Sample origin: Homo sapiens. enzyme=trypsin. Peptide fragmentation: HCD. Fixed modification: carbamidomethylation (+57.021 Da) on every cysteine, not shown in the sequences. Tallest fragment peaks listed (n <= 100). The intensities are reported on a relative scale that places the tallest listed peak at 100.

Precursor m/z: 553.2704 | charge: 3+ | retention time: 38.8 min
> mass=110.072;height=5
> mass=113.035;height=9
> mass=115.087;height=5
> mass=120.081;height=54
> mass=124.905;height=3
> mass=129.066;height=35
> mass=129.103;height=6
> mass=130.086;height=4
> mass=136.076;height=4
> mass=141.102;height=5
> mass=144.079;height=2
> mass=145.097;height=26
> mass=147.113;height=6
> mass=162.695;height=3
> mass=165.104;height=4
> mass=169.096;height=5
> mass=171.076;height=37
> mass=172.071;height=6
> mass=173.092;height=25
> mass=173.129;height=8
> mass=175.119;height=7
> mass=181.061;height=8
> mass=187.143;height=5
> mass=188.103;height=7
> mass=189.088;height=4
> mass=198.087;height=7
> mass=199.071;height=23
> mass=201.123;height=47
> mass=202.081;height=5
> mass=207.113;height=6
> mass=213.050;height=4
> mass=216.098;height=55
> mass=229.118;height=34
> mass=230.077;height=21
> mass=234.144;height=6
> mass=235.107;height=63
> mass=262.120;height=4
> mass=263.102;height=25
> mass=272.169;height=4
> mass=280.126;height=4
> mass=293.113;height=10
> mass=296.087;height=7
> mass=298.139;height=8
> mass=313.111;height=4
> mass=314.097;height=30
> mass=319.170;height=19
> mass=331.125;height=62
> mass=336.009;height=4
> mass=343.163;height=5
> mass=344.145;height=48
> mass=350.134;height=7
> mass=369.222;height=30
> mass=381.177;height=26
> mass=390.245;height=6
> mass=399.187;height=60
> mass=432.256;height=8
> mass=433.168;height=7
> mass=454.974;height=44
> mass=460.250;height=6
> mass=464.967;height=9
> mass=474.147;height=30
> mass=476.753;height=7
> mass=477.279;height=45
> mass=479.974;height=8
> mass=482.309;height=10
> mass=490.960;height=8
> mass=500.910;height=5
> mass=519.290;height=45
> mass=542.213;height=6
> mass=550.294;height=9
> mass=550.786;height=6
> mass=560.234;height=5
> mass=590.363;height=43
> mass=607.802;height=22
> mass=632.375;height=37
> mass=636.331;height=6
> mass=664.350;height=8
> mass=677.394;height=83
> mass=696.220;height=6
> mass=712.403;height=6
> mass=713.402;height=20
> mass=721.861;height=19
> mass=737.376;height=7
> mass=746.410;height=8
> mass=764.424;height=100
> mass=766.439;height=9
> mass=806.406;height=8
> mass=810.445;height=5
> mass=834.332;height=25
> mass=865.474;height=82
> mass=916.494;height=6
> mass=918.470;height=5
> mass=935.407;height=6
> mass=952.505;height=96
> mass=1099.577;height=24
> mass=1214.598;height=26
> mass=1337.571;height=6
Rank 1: TNDLDFSTSSLSRSK (prob. 99%)
Chemical formula: C68H112N20O28 | Error: -3.7 ppm | Intensity explained: 63% | From protein: Zinc finger MYM-type protein 5 (ZMYM5, Q9UJ78) | Protein positions: 150-164 | Observed mass: 1656.789 Da
Assignments: immonium F at 120.081, y1-H2O at 129.103, y1-NH3 at 130.086, y1 at 147.113, internal ST-H2O at 171.076, internal SL-CO at 173.129, a2 at 188.103, internal ST at 189.088, b2-H2O at 198.087, b2-NH3 at 199.071, internal SL at 201.123, internal ND-CO at 202.081, internal FS-CO at 207.113, b2 at 216.098, internal DL at 229.118, internal ND at 230.077, y2 at 234.144, internal FS at 235.107, internal DF at 263.102, b3-H2O at 313.111, b3-NH3 at 314.097, b3 at 331.125, internal NDL at 343.163, internal DLD at 344.145, internal DFS at 350.134, y3 at 390.245, y4-NH3 at 460.250, y9++ at 476.753, y4 at 477.279, b5-NH3 at 542.213, y10++ at 550.294, y5 at 590.363, y11++ at 607.802, y12++ at 664.350, y6 at 677.394, y13++ at 721.861, y7-H2O at 746.410, y7 at 764.424, y8 at 865.474, y9 at 952.505, y10 at 1099.577, y11 at 1214.598